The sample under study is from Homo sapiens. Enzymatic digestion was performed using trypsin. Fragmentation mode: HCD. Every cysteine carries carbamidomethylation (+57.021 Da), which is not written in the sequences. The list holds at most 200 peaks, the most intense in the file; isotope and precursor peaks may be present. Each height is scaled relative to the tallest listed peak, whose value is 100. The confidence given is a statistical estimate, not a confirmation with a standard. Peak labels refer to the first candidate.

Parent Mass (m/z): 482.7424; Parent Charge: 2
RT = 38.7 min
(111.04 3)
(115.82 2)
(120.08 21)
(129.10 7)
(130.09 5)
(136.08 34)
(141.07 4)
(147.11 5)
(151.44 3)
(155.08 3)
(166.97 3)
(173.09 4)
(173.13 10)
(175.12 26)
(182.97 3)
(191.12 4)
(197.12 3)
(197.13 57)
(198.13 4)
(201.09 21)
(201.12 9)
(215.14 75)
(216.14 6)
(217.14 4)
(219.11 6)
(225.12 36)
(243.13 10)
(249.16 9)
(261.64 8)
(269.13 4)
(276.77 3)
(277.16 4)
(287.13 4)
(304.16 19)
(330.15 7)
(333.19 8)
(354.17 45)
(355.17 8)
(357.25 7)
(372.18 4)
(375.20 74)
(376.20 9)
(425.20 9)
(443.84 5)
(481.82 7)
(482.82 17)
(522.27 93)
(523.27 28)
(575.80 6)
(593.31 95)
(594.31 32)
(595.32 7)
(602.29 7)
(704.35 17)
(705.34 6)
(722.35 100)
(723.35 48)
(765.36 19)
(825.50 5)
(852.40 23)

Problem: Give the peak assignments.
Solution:
- y1, 175.12
- y2, 304.16
- y3, 375.20
- y4, 522.27
- y4^2, 261.64
- y5, 593.31
- y6, 722.35
- b2, 243.13
- y2-NH3, 287.13
- b2-H2O, 225.12
- b3-H2O, 354.17
- b4-H2O, 425.20
- a2, 215.14
- internal EA-CO, 173.09
- internal AF-CO, 191.12
- internal EA, 201.09
- internal AF, 219.11
- Imm-F, 120.08
- a2 iso1, 216.14
- b3-H2O iso1, 355.17
- y3 iso1, 376.20
- y4 iso1, 523.27
- y5 iso1, 594.31
- y6 iso1, 723.35

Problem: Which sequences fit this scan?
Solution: ELEAFAER
Confidence: 99%

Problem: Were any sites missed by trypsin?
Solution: No missed sites.